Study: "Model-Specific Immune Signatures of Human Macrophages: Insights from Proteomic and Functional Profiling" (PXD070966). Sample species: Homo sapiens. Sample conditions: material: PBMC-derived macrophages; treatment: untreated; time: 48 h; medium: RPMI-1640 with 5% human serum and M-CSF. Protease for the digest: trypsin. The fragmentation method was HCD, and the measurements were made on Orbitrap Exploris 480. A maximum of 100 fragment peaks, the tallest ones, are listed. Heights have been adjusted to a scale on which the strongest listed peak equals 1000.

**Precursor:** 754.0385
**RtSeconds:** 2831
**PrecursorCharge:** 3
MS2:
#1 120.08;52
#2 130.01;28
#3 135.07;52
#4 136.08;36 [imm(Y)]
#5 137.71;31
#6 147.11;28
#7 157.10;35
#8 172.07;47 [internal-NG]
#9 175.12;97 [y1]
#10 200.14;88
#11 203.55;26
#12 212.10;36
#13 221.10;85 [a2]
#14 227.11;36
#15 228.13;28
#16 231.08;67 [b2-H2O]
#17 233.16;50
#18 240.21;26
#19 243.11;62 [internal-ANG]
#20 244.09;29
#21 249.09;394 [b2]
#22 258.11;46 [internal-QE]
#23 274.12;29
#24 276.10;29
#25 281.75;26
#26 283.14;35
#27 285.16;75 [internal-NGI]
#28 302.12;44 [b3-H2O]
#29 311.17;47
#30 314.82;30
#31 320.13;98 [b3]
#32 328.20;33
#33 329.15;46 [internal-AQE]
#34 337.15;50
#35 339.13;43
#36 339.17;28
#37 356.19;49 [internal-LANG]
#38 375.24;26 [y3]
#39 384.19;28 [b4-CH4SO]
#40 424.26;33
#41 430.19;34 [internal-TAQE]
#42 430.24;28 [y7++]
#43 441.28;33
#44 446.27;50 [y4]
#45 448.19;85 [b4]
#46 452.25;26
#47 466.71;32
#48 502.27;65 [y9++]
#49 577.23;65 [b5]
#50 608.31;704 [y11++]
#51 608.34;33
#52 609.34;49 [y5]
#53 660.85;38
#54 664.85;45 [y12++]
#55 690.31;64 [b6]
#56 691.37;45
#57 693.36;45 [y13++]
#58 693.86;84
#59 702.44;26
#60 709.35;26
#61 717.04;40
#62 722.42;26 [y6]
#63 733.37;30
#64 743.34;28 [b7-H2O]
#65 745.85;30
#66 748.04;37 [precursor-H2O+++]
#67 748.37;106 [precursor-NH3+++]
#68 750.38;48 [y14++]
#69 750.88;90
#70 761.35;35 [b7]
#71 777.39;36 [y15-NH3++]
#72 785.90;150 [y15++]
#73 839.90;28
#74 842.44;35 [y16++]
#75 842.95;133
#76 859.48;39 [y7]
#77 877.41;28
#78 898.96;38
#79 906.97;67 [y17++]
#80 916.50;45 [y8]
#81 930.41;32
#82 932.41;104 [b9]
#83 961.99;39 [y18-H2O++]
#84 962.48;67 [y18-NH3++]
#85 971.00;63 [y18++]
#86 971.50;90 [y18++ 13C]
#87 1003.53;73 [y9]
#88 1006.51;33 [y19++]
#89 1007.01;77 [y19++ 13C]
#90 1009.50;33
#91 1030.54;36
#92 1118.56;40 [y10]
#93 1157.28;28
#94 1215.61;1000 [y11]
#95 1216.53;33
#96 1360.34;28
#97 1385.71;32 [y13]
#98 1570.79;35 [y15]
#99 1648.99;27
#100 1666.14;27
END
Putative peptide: M(ox)TAQELANGIPDSGHLYASIR
Confidence: 0.99
PTMs: oxidation on M1
Precursor mass error: -0.8 ppm
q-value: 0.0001
Source protein: Presequence protease, mitochondrial (PITRM1, Q5JRX3)
Precursor neutral mass: 2259.094 Da
Residues the ladder does not order: M1-T2, S19-I20